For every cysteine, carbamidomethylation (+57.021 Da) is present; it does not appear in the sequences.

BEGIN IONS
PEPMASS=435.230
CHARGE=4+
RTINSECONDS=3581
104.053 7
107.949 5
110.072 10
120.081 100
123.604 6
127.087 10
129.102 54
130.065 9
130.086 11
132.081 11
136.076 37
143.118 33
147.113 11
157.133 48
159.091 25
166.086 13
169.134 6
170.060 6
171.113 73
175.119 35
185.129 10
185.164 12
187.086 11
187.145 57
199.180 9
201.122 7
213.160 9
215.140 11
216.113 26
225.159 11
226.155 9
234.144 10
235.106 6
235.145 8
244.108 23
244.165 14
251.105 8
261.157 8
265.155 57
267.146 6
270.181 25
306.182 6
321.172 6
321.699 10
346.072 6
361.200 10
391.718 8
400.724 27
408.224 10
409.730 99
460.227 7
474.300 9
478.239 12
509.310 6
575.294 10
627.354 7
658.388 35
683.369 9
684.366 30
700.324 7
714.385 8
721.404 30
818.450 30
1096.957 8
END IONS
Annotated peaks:
* 147.113 = y1
* 244.165 = y2
* 721.404 = y6
* 361.200 = y6^2
* 818.450 = y7
* 409.730 = y7^2
* 244.108 = b2
* 129.102 = y1-H2O
* 130.086 = y1-NH3
* 226.155 = y2-H2O
* 400.724 = y7-H2O^2
* 216.113 = a2
* 478.239 = int. PDHK
* 575.294 = int. PPDHK
* 110.072 = imm(H)
* 136.076 = imm(Y)
* 159.091 = imm(W)
Interpretation: GWEYGITIPPDHKPK - firm, 99%
Mods: none
Backbone bonds with an ion: 5 of 14
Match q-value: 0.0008
Source protein: Myoferlin (MYOF, Q9NZM1)
Protein's organism: Homo sapiens
Neutral mass: 1736.891 Da
Order taken from the database: G1-W2, E3-I8, P10-K13

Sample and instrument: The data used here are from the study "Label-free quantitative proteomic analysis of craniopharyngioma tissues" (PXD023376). Organism: Homo sapiens. Experimental condition: material: tumor tissue; clinical group: papillary craniopharyngioma. Proteolysis was carried out with trypsin. The instrument in this experiment was Q Exactive Plus; ions were fragmented by HCD.